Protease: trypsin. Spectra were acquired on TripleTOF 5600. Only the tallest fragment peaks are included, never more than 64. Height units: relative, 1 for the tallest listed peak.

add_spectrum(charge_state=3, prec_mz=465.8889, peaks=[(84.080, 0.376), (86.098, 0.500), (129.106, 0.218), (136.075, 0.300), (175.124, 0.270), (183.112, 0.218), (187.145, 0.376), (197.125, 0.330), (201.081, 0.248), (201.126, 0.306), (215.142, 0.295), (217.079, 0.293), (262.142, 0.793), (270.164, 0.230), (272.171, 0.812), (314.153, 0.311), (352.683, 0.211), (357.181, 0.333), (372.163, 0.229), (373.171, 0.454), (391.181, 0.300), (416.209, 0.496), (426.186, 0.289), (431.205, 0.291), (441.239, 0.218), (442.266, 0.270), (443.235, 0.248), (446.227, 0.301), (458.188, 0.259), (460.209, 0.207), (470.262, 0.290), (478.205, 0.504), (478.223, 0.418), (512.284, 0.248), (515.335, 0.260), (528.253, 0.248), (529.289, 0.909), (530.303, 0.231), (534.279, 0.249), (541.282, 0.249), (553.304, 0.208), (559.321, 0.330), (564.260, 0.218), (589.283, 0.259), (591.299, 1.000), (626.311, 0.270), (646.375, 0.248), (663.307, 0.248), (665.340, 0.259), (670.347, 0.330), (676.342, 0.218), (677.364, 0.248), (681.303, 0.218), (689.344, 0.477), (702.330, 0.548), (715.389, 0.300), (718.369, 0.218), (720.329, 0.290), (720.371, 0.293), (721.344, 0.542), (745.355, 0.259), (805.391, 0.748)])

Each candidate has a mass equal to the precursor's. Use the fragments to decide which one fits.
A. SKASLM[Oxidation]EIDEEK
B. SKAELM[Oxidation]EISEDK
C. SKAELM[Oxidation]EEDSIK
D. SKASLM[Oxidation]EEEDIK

B
Matched ions (b and y): 0 for A, 9 for B, 6 for C and 0 for D.

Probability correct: 0.99
Ions assigned: 84.080 is imm K-NH3; 86.098 is imm L/I; 262.142 is y2+; 373.171 is y3-H2O+; 391.181 is y3+; 416.209 is b4+; 442.266 is internal KAEL; 460.209 is y4-H2O+; 478.223 is y4+; 529.289 is b5+; 591.299 is y5+; 676.342 is b6+; 702.330 is y6-H2O+; 720.329 is y6+; 805.391 is b7+